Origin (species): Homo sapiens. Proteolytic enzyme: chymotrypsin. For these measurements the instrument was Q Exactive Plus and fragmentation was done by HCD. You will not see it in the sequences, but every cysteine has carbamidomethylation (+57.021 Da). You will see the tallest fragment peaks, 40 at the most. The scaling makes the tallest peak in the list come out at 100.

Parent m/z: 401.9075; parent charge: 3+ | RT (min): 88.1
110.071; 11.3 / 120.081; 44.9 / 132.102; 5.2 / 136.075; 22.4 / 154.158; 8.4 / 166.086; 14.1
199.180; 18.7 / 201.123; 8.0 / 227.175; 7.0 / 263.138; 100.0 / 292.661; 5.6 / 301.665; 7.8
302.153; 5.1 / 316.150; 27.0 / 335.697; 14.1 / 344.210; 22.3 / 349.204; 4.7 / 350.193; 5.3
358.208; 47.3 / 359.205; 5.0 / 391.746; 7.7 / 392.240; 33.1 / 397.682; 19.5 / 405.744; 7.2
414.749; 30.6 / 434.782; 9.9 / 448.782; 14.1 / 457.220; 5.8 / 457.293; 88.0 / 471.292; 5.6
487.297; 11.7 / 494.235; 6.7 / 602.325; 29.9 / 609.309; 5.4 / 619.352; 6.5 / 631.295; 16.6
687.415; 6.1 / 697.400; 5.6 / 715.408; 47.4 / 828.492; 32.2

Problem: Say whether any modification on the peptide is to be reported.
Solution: The answer is no.

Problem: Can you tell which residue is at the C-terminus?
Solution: F = phenylalanine.

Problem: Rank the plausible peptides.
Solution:
1. RTTKDIILPF (0.99)

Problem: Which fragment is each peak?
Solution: y1 at 166.086, y2 at 263.138, b3 at 359.205, b4 at 487.297, b5 at 602.325, b5++ at 301.665, b6 at 715.408, b6++ at 358.208, b7 at 828.492, b7++ at 414.749, b8++ at 471.292, b5-H2O++ at 292.661, b6-H2O at 697.400, b6-H2O++ at 349.204, b7-H2O++ at 405.744, a6 at 687.415, internal-II-CO at 199.180, internal-II at 227.175, F immonium at 120.081

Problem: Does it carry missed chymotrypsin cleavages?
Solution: No site was missed.

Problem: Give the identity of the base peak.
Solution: The annotation at m/z 263.138 is y2, which stands for the last 2 residues (PF), charge 1+.